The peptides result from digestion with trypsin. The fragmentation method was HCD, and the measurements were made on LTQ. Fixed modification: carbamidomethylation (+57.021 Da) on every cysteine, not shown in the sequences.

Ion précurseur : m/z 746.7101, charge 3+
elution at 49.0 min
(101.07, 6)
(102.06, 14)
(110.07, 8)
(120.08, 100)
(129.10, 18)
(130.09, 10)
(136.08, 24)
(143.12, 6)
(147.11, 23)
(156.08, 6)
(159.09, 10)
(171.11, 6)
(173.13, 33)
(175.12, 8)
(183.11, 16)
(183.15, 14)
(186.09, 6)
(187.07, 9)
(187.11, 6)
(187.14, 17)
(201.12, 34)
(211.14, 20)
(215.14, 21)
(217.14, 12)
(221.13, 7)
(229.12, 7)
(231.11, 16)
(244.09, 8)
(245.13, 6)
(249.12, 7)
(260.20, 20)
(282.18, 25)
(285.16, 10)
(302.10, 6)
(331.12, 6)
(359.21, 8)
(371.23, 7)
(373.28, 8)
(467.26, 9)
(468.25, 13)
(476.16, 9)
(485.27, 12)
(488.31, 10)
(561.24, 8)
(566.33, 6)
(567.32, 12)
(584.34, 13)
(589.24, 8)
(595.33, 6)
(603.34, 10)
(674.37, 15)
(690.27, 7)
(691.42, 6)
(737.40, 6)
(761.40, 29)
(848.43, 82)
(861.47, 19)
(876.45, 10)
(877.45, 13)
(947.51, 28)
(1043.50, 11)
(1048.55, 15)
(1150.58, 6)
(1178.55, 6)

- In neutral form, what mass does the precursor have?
  Taking the proton mass 1.00728 off the m/z and then multiplying by 3 gives 2237.108 Da.

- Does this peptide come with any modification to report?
  No, nothing to report.

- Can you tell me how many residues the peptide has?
  It contains 22 residues.

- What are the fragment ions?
  y1 +K 147.11
y2 +L 260.20
y3 +I 373.28
y3++ 187.14
y4 +D 488.31
y5 +D 603.34
y6 +A 674.37
y7 +S 761.40
y8 +S 848.43
y9 +V 947.51
y10 +T 1048.55
b2 +VT 201.12
b4 +VA 371.23
b5 +N 485.27
b6 +V 584.34
b11 1043.50
y1-H2O 129.10
y1-NH3 130.09
b2-H2O 183.11
b3-H2O 282.18
b5-H2O 467.26
b5-NH3 468.25
b6-H2O 566.33
b6-NH3 567.32
a2 173.13
int. VA-CO 143.12
int. VA 171.11
int. AN 186.09
int. GE 187.07
int. VS 187.11
int. FT-CO 221.13
int. VE 229.12
int. FT-H2O 231.11
int. GGE 244.09
int. FT 249.12
int. VAN 285.16
int. ADD 302.10
int. ESGG 331.12
imm(E) 102.06
imm(F) 120.08

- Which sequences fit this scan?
  VTVANVESGGEFTVSSADDILK
Match probability: 0.99